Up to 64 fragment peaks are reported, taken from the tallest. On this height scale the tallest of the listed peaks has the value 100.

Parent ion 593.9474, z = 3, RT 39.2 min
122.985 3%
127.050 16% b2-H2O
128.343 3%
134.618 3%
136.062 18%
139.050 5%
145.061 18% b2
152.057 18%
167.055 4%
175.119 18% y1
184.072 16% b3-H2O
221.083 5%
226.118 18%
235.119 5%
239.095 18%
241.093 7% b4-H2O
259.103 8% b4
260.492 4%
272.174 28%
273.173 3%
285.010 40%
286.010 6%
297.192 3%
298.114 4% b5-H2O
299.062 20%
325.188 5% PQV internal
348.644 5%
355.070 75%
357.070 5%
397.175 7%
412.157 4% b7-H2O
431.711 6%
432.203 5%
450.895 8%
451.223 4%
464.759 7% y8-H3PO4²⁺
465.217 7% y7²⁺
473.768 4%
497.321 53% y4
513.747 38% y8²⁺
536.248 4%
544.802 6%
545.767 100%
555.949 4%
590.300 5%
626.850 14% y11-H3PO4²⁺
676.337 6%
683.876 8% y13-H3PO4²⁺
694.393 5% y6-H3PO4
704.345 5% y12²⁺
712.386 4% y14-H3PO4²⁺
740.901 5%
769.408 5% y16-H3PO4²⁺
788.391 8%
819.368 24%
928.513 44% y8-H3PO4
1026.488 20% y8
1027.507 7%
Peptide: GSGGGGGPQVPHQS[Phospho]PPKR
Posterior probability: 0.99
Molecular formula: C71H115N26O26P; Theoretical neutral mass: 1778.8213 Da; Mass error: -0.5 ppm; Intensity explained: 38%

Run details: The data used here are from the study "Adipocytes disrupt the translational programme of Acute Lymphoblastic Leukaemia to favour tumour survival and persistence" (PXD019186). The sample was prepared from Homo sapiens. The sample: strain: Nalm-6; material: leukaemia cells isolated from co-culture; health: acute lymphoblastic leukaemia; medium: RPMI 1640 with 10% FBS; extract: phosphopeptides (TiO2 enrichment). Digestion: trypsin. Mass spectrometer Q Exactive, fragmentation HCD.